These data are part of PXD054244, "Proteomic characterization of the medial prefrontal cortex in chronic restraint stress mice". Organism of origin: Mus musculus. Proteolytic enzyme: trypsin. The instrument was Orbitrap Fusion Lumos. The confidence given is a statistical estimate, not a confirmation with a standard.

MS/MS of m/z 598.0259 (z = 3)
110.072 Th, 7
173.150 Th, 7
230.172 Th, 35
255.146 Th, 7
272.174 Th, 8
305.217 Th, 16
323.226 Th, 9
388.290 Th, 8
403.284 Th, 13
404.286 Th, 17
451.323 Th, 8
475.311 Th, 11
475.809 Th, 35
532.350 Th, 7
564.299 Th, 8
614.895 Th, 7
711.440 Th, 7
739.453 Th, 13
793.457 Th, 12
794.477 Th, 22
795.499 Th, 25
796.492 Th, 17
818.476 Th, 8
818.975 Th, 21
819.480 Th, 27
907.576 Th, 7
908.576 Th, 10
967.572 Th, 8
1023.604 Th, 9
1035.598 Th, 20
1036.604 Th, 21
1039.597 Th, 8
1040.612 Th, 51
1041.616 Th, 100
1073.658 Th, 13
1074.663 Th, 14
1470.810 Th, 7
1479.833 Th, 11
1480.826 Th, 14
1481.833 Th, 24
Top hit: (tmtpro)-GSDGK(tmtpro)PGLSLPR (0.90)
Formula: C66[13C]14H136N18[15N]4O23
Monoisotopic mass: 1791.0500 Da
Mass error: +3.3 ppm
Matched intensity: 15%
Bonds covered: 3 of 11
Source protein: Cortactin-binding protein 2 (Cttnbp2, B9EJA2)
Protein positions: 271-282
Taxon: Mus musculus
Residues the ladder does not order: G1-D3, G4-K5, P6-L10, P11-R12
Assigned peaks:
255.15 → y2-NH3
272.17 → y2
305.22 → cleaved tag
564.30 → b3
614.90 → y9^2+
739.45 → y7
1035.60 → b5-H2O
1036.60 → b5-NH3